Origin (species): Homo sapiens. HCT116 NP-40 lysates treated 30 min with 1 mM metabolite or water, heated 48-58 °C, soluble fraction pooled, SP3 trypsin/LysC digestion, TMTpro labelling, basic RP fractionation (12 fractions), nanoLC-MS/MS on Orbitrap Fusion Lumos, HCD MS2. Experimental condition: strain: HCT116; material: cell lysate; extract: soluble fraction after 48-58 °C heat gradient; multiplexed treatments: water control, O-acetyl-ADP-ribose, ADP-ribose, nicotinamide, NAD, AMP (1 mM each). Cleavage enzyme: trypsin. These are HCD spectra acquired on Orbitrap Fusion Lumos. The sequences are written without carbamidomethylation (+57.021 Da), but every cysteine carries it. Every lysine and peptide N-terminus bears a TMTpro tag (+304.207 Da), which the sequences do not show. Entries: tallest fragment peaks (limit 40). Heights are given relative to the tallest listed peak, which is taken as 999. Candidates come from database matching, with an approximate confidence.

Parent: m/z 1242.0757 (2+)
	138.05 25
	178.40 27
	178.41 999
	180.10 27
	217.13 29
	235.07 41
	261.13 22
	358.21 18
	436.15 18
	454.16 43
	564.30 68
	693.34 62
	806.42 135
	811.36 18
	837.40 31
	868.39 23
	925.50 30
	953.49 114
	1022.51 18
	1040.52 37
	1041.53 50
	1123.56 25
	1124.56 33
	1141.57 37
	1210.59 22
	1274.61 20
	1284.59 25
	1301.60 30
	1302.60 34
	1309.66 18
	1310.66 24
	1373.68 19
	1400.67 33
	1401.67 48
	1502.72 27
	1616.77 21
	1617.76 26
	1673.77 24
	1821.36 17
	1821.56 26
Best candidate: GSDELFSTCVTNGPFIM(+15.99)SSN
Assignment confidence: high
Modifications: oxidation on M17
Chemical formula: C99[13C]7H164N24[15N]2O38S2
Calculated mass: 2482.1317 Da
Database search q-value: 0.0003
Protein: Polypyrimidine tract-binding protein 1 (PTBP1, P26599)
Protein positions: 15-34
Specificity: one end was not made by the enzyme
Identified fragments:
| m/z | ion |
|---|---|
| 358.21 | internal-PFI |
| 436.15 | y4-H2O |
| 454.16 | y4 |
| 564.30 | b3 |
| 693.34 | b4 |
| 806.42 | b5 |
| 811.36 | y7 |
| 868.39 | y8 |
| 925.50 | a6 |
| 953.49 | b6 |
| 1022.51 | b7-H2O |
| 1040.52 | b7 |
| 1123.56 | b8-H2O |
| 1124.56 | b8-H2O+i |
| 1141.57 | b8 |
| 1301.60 | b9 |
| 1302.60 | b9+i |
| 1400.67 | b10 |
| 1401.67 | b10+i |